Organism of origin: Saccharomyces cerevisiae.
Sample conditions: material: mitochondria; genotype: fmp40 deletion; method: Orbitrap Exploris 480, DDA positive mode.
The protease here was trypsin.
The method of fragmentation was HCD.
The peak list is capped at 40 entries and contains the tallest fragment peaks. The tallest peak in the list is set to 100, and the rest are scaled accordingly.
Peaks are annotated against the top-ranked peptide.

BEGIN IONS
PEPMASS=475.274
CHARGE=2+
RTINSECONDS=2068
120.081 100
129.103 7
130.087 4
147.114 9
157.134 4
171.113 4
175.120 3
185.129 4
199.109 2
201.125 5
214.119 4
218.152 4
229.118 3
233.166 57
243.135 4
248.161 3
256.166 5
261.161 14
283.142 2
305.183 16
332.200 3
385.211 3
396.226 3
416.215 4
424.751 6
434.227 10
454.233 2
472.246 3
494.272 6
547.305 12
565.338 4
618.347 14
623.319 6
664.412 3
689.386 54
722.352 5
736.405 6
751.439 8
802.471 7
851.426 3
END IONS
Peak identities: 147.114 y1 +K, 218.152 y2 +A, 305.183 y3 +S, 434.227 y4 +E, 547.305 y5 +I, 618.347 y6 +A, 689.386 y7 +A, 802.471 y8 +L, 261.161 b2 +FL, 332.200 b3 +A, 129.103 y1-18, 130.087 y1-17, 201.125 y2-17, 416.215 y4-18, 233.166 a2, 157.134 int. LA-28, 185.129 int. LA, 243.135 int. IE, 256.166 int. LAA, 385.211 int. AAIE, 120.081 immonium F
Peptide call: FLAAIESAK
Posterior probability: 99%
Elemental formula: C44H72N10O13
Explained intensity: 82%
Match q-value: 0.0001
Precursor neutral mass: 948.533 Da